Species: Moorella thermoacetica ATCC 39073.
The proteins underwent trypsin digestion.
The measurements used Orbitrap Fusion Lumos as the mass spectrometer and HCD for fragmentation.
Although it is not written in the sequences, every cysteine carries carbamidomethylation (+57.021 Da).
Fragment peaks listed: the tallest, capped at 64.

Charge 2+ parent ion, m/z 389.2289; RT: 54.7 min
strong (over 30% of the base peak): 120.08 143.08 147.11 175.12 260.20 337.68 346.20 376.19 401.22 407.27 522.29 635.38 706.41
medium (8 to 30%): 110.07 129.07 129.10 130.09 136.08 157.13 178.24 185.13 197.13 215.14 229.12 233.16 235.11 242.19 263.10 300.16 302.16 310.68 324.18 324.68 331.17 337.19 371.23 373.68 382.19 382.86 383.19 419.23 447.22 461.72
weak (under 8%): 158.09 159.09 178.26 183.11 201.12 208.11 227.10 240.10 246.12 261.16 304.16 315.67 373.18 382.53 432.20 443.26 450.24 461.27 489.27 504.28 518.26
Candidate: AALDFIK, confident, 99%
Error: +0.0 ppm
Bonds covered: 6 of 6
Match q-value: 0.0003
Observed mass: 776.443 Da
Annotated peaks: 147.11 = y1 | 260.20 = y2 | 407.27 = y3 | 522.29 = y4 | 635.38 = y5 | 706.41 = y6 | 143.08 = b2 | 518.26 = b5 | 129.10 = y1-H2O | 130.09 = y1-NH3 | 242.19 = y2-H2O | 504.28 = y4-H2O | 300.16 = internal ALD | 376.19 = internal LDF | 447.22 = internal ALDF | 489.27 = internal LDFI | 120.08 = imm. F